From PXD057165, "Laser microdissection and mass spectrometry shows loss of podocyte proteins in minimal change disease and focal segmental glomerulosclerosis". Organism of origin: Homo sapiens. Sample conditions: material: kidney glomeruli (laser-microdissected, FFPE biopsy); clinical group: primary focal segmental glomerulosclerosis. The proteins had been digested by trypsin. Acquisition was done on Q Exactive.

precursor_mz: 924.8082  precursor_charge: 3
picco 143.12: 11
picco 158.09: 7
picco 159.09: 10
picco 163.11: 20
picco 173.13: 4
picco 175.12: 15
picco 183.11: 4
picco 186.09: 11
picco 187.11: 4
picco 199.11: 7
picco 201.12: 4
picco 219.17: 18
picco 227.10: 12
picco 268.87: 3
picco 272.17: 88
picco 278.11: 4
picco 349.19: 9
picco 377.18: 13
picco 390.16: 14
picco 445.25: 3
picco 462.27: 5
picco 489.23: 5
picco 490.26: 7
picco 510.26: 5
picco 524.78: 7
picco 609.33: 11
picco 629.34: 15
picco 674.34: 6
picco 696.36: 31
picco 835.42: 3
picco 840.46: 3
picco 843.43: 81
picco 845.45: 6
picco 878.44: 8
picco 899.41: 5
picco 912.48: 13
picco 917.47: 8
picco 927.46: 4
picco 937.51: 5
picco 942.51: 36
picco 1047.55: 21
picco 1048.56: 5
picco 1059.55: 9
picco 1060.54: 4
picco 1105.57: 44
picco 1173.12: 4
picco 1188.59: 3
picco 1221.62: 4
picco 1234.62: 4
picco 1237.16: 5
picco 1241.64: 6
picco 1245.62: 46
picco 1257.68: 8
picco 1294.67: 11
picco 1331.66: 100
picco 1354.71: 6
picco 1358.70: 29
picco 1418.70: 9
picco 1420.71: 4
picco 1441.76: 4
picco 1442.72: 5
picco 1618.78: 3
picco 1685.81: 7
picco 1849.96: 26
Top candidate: NADQEELVK(me)ISLSPEYVFSVSTFR [85%]; or none of these [15%]
Mass error: +0.4 ppm
Cleavages seen: 13 of 23
From protein: Collagen alpha-3(VI) chain (COL6A3, P12111)
Residues: 1372-1395
Order not shown by the fragments: N1-A2, D3-V8, K9-S11, S21-F23
Peak labels:
picco 143.12: 11 unassigned
picco 158.09: 7 a2+
picco 159.09: 10 unassigned
picco 163.11: 20 unassigned
picco 173.13: 4 IS-CO internal
picco 175.12: 15 y1+
picco 183.11: 4 IS-H2O internal
picco 186.09: 11 b2+
picco 187.11: 4 SV internal
picco 199.11: 7 PE-CO internal
picco 201.12: 4 IS internal
picco 219.17: 18 unassigned
picco 227.10: 12 PE internal
picco 268.87: 3 unassigned
picco 272.17: 88 unassigned
picco 278.11: 4 unassigned
picco 349.19: 9 unassigned
picco 377.18: 13 unassigned
picco 390.16: 14 PEY internal
picco 445.25: 3 unassigned
picco 462.27: 5 unassigned
picco 489.23: 5 PEYV internal
picco 490.26: 7 unassigned
picco 510.26: 5 y4+
picco 524.78: 7 unassigned
picco 609.33: 11 y5+
picco 629.34: 15 unassigned
picco 674.34: 6 unassigned
picco 696.36: 31 y6+
picco 835.42: 3 unassigned
picco 840.46: 3 unassigned
picco 843.43: 81 y7+
picco 845.45: 6 unassigned
picco 878.44: 8 unassigned
picco 899.41: 5 b8+
picco 912.48: 13 unassigned
picco 917.47: 8 unassigned
picco 927.46: 4 unassigned
picco 937.51: 5 y16++
picco 942.51: 36 y8+
picco 1047.55: 21 unassigned
picco 1048.56: 5 unassigned
picco 1059.55: 9 unassigned
picco 1060.54: 4 unassigned
picco 1105.57: 44 y9+
picco 1173.12: 4 unassigned
picco 1188.59: 3 unassigned
picco 1221.62: 4 unassigned
picco 1234.62: 4 y10+
picco 1237.16: 5 unassigned
picco 1241.64: 6 b11+
picco 1245.62: 46 unassigned
picco 1257.68: 8 unassigned
picco 1294.67: 11 unassigned
picco 1331.66: 100 y11+
picco 1354.71: 6 b12+
picco 1358.70: 29 unassigned
picco 1418.70: 9 y12+
picco 1420.71: 4 unassigned
picco 1441.76: 4 b13+
picco 1442.72: 5 unassigned
picco 1618.78: 3 unassigned
picco 1685.81: 7 unassigned
picco 1849.96: 26 unassigned